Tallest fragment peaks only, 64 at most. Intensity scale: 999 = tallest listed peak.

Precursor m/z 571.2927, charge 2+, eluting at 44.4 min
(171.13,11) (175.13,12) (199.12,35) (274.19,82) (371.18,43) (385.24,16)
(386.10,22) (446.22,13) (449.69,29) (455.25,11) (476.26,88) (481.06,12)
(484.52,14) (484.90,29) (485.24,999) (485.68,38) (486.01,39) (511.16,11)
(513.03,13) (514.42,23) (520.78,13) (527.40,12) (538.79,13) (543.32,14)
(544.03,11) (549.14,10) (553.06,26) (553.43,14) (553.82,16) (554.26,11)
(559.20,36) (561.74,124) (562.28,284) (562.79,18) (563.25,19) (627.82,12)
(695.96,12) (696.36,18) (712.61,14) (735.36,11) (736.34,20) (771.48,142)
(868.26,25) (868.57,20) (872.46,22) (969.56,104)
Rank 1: TAPTPLDGDVR
Match confidence: near certain
Next best: none close
Mods: none; Formula: C48H80N14O18; Monoisotopic mass: 1140.5775 Da; Precursor mass error: -5.8 ppm; Matched intensity: 70%; Protein match: SOUL heme-binding protein (AB1Y20_016225, A0AB34IDB8); Protein positions: 132-142; Order taken from the database: T1-A2, P5-D9
Interpreted peaks: y1 at 175.13, y2 at 274.19, y7^2 at 386.10, y9-18^2 at 476.26, y9^2 at 485.24, parent-18^2 at 562.28, b8-17 at 736.34, y7 at 771.48, b9 at 868.57, y8 at 872.46, y9 at 969.56

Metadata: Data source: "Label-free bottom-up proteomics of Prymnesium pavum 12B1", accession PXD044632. The analysed material came from Prymnesium parvum. Experimental condition: strain: 12B1; material: lyophilized cell pellet; extract: tryptic peptides (urea/SDS lysate). Digest: trypsin. How were the spectra acquired? On Orbitrap Fusion, using CID. Low-resolution MS/MS; allow 0.5 m/z on fragment masses.